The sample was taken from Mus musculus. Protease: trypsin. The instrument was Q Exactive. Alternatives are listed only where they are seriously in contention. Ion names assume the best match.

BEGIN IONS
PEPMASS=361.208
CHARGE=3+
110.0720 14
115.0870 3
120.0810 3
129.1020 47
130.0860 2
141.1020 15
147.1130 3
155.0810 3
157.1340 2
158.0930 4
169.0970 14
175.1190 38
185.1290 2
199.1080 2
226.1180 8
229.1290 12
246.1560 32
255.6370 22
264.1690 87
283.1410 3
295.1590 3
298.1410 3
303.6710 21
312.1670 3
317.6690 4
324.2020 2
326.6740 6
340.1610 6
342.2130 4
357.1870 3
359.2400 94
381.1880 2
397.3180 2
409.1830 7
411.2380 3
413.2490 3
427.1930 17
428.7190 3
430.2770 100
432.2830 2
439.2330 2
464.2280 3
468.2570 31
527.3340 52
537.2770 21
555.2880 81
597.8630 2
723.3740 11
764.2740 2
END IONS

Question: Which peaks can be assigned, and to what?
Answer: y1 +R = 175.1190, y2 +A = 246.1560, y3 +L = 359.2400, y4 +A = 430.2770, y5 +P = 527.3340, y5^2 = 264.1690, b5 = 411.2380, b6 +G = 468.2570, b7 +S = 555.2880, b8^2 +P = 326.6740, b9 +A = 723.3740, y1-NH3 = 158.0930, y2-NH3 = 229.1290, y3-NH3 = 342.2130, y4-NH3 = 413.2490, b4-NH3^2 = 169.0970, b6-NH3^2 = 226.1180, b7-H2O = 537.2770, b8-H2O^2 = 317.6690, int. PG = 155.0810, int. AL-CO = 157.1340, int. AL = 185.1290, int. PGAG = 283.1410, int. PGAGG = 340.1610, int. PGAGGS = 427.1930

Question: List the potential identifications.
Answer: KPGAGGSPALAR
ID confidence: firm, 99%

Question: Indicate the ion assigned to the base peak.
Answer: For m/z 430.2770, the assignment is y4: the last 4 residues (ALAR), charge 1+.

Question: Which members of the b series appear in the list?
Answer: b5, b6, b7, b8 and b9.

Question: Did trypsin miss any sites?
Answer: Zero.

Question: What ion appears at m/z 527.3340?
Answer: The identity of the m/z 527.3340 peak is y5: the last 5 residues (PALAR), charge 1+.